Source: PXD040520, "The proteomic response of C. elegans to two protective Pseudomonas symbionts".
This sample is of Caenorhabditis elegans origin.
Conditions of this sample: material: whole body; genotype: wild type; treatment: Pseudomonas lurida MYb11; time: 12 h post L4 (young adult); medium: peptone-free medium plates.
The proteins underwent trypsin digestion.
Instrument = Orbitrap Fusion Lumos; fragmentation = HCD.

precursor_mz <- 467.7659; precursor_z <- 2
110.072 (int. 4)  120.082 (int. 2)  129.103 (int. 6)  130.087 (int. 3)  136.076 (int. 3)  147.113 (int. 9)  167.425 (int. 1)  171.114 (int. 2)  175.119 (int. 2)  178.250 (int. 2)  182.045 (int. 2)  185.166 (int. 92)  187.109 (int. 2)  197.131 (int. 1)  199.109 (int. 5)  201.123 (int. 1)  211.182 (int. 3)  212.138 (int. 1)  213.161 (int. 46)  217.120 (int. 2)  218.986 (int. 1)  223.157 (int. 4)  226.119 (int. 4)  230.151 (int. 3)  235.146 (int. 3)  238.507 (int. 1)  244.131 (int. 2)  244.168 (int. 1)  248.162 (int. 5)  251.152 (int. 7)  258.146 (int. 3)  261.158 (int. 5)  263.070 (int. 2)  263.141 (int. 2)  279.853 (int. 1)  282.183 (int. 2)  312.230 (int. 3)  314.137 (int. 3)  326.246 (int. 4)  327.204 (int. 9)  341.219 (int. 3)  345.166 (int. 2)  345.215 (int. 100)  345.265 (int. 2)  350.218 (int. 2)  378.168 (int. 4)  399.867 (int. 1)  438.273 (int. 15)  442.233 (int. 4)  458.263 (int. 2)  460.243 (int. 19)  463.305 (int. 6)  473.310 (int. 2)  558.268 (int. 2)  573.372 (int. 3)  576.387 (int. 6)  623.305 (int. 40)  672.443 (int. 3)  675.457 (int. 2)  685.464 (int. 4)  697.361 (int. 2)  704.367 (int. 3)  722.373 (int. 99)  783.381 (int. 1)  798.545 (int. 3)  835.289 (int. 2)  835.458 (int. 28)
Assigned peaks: 147.113 = y1 | 248.162 = y2 | 345.215 = y3 | 460.243 = y4 | 623.305 = y5 | 722.373 = y6 | 835.458 = y7 | 213.161 = b2 | 312.230 = b3 | 129.103 = y1-H2O | 130.087 = y1-NH3 | 230.151 = y2-H2O | 327.204 = y3-H2O | 442.233 = y4-H2O | 704.367 = y6-H2O | 185.166 = a2 | 171.114 = int(PT-CO) | 199.109 = int(PT) | 235.146 = int(VY-CO) | 263.141 = int(VY) | 314.137 = int(DPT) | 378.168 = int(VYD) | 136.076 = immonium Y
Best match: VLVYDPTK (prob. 0.99)
Modified residues: none
Formula: C44H71N9O13
Calculated mass: 933.5171 Da
Explained intensity: 80%
Cleavages seen: 7 of 7
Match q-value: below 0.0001
Protein: Cystathionine beta-synthase cbs-1 (cbs-1, G5EFH8)
Order not fixed by the main ion series: none